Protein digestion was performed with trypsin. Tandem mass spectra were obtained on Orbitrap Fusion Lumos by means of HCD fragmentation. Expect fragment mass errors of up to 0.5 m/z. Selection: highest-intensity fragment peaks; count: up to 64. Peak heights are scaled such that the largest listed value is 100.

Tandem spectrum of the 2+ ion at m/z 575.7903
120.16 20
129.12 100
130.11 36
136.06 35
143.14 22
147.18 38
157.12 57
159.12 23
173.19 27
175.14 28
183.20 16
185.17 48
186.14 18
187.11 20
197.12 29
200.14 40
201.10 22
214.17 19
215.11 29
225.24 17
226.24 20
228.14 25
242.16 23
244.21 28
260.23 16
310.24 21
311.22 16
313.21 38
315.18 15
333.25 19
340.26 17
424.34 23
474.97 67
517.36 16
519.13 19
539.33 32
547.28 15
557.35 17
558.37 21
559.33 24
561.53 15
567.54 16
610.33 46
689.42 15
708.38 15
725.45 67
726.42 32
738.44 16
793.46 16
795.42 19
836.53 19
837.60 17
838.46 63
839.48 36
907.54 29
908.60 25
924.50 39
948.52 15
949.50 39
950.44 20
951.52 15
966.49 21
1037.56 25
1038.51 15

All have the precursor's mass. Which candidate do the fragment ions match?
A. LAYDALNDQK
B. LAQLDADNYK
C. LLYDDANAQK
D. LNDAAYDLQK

The answer is B. Counting the matched b and y ions gives 5 for A, 12 for B, 4 for C and 5 for D.

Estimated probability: 0.99
Ions assigned:
129.12: y1-H2O
136.06: imm(Y)
147.18: y1
157.12: a2
185.17: b2
310.24: y2
313.21: b3
424.34: y3
539.33: y4
610.33: y5
708.38: y6-NH3
725.45: y6
726.42: y6 iso1
838.46: y7
839.48: y7 iso1
948.52: y8-H2O
966.49: y8
1037.56: y9
1038.51: y9 iso1